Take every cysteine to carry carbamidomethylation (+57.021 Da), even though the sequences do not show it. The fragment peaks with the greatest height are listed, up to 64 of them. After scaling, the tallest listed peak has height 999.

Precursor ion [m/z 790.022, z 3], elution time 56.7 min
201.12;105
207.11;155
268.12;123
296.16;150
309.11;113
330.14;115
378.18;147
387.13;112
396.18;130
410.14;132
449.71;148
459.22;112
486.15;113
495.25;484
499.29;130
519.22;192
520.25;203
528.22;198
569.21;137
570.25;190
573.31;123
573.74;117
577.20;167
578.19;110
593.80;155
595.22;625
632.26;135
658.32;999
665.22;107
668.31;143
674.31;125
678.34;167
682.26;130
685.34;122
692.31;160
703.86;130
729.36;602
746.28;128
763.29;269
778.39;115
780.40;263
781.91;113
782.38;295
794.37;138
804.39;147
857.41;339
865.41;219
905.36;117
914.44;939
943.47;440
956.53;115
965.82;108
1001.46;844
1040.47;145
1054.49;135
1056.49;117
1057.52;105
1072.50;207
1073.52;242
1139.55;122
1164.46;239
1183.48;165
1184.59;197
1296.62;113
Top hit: ADYNMSVGQSELASGQAYYNAK picked at isotope +1 [90%]
Modified residues: none; Formula: C101H151N27O37S; Calculated mass: 2366.0485 Da; Backbone bonds with an ion: 9 of 21; Protein match: Iron complex outermembrane recepter protein (SAMN05444388_101451, A0A1M5GK54); Location: 334-355; Precursor neutral mass: 2367.044 Da (M+1 peak)
Ions assigned: 495.25: y4 | 658.32: y5 | 729.36: y6 | 857.41: y7 | 914.44: y8 | 1001.46: y9 | 1072.50: y10 | 595.22: b5 | 682.26: b6 | 201.12: y2-NH3 | 1054.49: y10-H2O | 1296.62: y12-H2O | 577.20: b5-H2O | 578.19: b5-NH3 | 665.22: b6-NH3 | 763.29: b7-H2O | 1164.46: b11-H2O

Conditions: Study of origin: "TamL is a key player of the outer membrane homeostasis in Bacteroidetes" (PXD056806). Taxonomy: Flavobacterium johnsoniae. Conditions of this sample: medium: CYE medium. The peptides come from proteins digested with trypsin. Instrument | timsTOF Pro.